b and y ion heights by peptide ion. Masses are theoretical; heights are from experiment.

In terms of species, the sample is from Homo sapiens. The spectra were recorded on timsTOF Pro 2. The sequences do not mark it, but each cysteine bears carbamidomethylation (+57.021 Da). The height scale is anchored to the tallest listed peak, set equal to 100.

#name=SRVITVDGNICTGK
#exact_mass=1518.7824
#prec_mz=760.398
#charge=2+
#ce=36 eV
mass;height;label
343.209;100;b3
749.361;89;y7
656.409;85;b6
771.436;78;b7
557.341;54;b5
1064.504;50;y10
864.388;46;y8
305.182;39;y3
465.213;39;y4
963.456;39;y9
456.293;28;b4
1055.584;20;b10
1316.663;19;b12

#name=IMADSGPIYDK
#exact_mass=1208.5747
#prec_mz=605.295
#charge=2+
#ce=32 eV
mass;height;label
779.393;100;y7
692.361;43;y6
965.457;43;y9
1096.498;42;y10
431.196;42;b4
425.203;39;y3
672.302;34;b7
518.228;33;b5
894.420;31;y8
635.340;31;y5
948.450;27;b9
538.287;13;y4

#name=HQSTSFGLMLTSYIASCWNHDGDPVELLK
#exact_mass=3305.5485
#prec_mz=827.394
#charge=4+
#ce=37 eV
mass;height;label
870.904;100;y15++
373.167;80;b7++
745.326;74;b7
601.392;61;y5
602.295;57;b11++
1008.978;54;y17++
373.281;43;y3
698.445;43;y6
989.451;39;b9
835.386;38;y14++
927.446;37;y16++
429.709;31;b8++
349.726;29;y6++
551.771;28;b10++
495.229;25;b9++
858.410;25;b8
1052.494;25;y18++
1122.579;25;y10
502.324;22;y4
1236.622;22;y11
266.125;14;b2
1103.018;13;y19++
985.520;11;y9

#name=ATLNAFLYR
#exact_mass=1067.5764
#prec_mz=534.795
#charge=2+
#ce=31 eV
mass;height;label
783.415;100;y6
669.372;94;y5
598.335;59;y4
896.499;57;y7
451.266;54;y3
731.409;17;b7
400.219;9;b4
286.176;9;b3
338.182;8;y2
997.547;8;y8

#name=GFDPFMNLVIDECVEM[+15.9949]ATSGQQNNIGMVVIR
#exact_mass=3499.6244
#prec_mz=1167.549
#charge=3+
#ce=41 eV
mass;height;label
1134.565;100;b10
981.990;72;y18++
1143.630;57;y10
1184.041;52;y21++
1021.481;39;b9
387.271;37;y3
288.203;22;y2
1015.572;19;y9
1328.710;19;y12
1516.790;19;y14
1591.261;19;y28++

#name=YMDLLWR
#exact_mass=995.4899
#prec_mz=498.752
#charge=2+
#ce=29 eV
mass;height;label
702.393;100;y5
295.111;80;b2
474.282;52;y3
361.198;40;y2
587.366;26;y4
833.434;26;y6

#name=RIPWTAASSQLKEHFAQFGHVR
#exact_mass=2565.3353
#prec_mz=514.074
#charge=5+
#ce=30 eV
mass;height;label
814.432;100;y7
614.305;82;y10++
654.372;77;b5
842.439;70;y14++
1098.569;70;b10
678.352;65;y11++
1098.559;50;y9
553.325;40;b4
725.409;37;b6
743.395;35;y6
615.336;22;y5
961.500;17;y8

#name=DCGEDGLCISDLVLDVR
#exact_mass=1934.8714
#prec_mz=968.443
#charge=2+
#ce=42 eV
mass;height;label
502.298;100;y4
389.214;72;y3
747.261;70;b7
274.187;63;y2
1189.625;62;y10
1302.709;55;y11
714.451;49;y6
1020.376;46;b9
1603.800;44;y14
462.129;43;b4
601.367;42;y5
916.510;41;y8
1547.672;38;b14
276.065;37;b2
1434.588;33;b13
577.156;28;b5
634.177;26;b6
829.478;26;y7
1029.594;23;y9
1335.519;22;b12
333.086;20;b3
1359.730;13;y12
1107.408;11;b10
1660.821;11;y15
907.292;10;b8
1474.757;9;y13

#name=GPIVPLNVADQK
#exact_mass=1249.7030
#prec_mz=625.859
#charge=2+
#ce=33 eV
mass;height;label
560.304;100;y5
884.484;85;y8
268.166;83;b3
983.552;67;y9
367.234;64;b4
461.235;57;y4
155.081;48;b2
390.198;36;y3
275.171;24;y2
674.347;24;y6
787.431;13;y7

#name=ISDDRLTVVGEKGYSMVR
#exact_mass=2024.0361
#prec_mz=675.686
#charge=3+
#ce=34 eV
mass;height;label
956.483;100;y17++
405.228;73;y3
810.915;73;b15++
492.260;69;y4
401.209;60;b7++
420.723;58;y7++
801.410;57;b7
685.867;52;b13++
969.482;52;y8
840.440;51;y7
999.547;44;b9
1125.572;36;y10
1026.504;29;y9
528.788;24;b10++
900.479;23;b8
657.357;17;b12++
513.755;13;y9++
655.323;12;y5
712.345;11;y6
912.967;11;y16++
1056.568;11;b10

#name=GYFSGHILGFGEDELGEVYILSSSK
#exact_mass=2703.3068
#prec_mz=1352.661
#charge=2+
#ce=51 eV
mass;height;label
932.462;100;b9
521.293;53;y5
1380.622;33;b13
762.357;17;b7
408.209;16;y4
1265.595;16;b12